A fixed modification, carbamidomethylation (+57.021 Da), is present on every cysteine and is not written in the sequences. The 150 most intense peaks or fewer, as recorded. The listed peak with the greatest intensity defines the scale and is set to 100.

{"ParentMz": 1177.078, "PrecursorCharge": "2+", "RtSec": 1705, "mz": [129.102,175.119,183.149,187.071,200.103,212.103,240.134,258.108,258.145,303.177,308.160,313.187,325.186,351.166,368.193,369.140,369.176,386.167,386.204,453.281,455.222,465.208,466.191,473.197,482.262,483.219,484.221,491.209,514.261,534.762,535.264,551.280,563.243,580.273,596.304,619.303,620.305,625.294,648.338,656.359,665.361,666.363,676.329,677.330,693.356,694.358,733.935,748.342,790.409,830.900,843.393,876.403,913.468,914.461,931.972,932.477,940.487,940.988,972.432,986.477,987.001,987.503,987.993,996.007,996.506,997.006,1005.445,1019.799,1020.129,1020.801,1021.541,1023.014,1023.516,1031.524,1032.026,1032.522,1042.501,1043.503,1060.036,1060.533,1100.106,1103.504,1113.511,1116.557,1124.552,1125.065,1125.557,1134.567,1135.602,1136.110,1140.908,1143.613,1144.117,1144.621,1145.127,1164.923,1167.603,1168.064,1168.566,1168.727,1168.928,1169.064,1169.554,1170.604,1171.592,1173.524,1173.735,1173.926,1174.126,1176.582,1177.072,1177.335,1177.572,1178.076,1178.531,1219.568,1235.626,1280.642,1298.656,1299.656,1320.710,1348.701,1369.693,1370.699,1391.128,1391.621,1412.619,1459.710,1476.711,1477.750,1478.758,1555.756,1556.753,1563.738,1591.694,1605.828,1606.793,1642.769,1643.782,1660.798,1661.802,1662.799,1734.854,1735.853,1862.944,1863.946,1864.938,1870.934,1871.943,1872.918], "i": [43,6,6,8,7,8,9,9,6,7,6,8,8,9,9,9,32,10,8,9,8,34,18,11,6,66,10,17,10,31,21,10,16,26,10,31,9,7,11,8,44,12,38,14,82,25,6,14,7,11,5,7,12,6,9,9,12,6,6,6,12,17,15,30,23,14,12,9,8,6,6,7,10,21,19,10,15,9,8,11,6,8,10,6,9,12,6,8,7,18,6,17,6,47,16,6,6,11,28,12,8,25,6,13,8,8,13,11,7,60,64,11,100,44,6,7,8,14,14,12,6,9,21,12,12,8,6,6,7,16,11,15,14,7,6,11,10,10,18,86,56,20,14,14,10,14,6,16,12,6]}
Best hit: [-17.0265]-QEKNPLPSKETIEQEKQAGES (firm, 99%)
Modified residues: cyclisation to pyroglutamate on the N-terminus | Monoisotopic mass: 2352.1445 Da | Explained intensity: 65% | Bonds covered: 17 of 20 | Protein match: Thymosin beta-4 (TMSB4X, P62328) | Species: Homo sapiens | Order taken from the database: Q1-K3, K9-E10
Labelled peaks:
int. GE: 187.07
int. QA: 200.10
int. NP: 212.10
int. EK-H2O: 240.13
int. EQ: 258.11
int. EK: 258.15
int. PSK: 313.19
int. NPL: 325.19
b3-H2O: 351.17
int. QEK-H2O: 368.19
b3: 369.18
int. QAGE: 386.17
int. QEK: 386.20
int. KNPL: 453.28
a4: 455.22
b4-H2O: 465.21
b4-NH3: 466.19
y5-H2O: 473.20
b4: 483.22
b4 M+1: 484.22
y5: 491.21
int. QEKQ: 514.26
b5-NH3: 563.24
b5: 580.27
y6: 619.30
y6 M+1: 620.31
int. PSKETI: 656.36
a6: 665.36
a6 M+1: 666.36
b6-NH3: 676.33
b6-NH3 M+1: 677.33
b6: 693.36
b6 M+1: 694.36
y7: 748.34
b7: 790.41
y15^2: 830.90
y8: 876.40
b16^2: 931.97
b16^2 M+1: 932.48
b17-H2O^2: 987.00
b17-NH3^2: 987.50
b17^2: 996.01
b17^2 M+1: 996.51
b17^2 M+2: 997.01
y9: 1005.45
b18-NH3^2: 1023.01
b18-NH3^2 M+1: 1023.52
b18^2: 1031.52
b18^2 M+1: 1032.03
b18^2 M+2: 1032.52
b19^2: 1060.04
b19^2 M+1: 1060.53
b10-H2O: 1116.56
b20^2: 1124.55
b10: 1134.57
precursor-H2O^2: 1168.06
precursor-NH3^2: 1168.57
precursor-NH3^2 M+1: 1169.06
precursor^2: 1177.07
precursor^2 M+1: 1177.57
precursor^2 M+2: 1178.08
y11: 1219.57
b11: 1235.63
a12: 1320.71
b12: 1348.70
y13: 1476.71
b13: 1477.75
b13 M+1: 1478.76
y14: 1563.74
y15-H2O: 1642.77
y15-NH3: 1643.78
y15: 1660.80
y15 M+1: 1661.80
y15 M+2: 1662.80
b15: 1734.85
b15 M+1: 1735.85
b16: 1862.94
b16 M+1: 1863.95
b16 M+2: 1864.94
y17: 1870.93
y17 M+1: 1871.94

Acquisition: Derived from Homo sapiens. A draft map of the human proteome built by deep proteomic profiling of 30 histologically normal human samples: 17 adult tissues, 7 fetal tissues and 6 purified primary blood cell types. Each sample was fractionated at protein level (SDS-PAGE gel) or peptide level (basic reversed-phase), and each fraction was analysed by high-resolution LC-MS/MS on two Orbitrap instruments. Sample details: clinical group: histologically normal; time: fetal; material: testis; extract: basic reversed-phase peptide fractionation; method: basic reversed-phase fractionation, LTQ Orbitrap Elite; fraction: 07. The fragments were produced by HCD.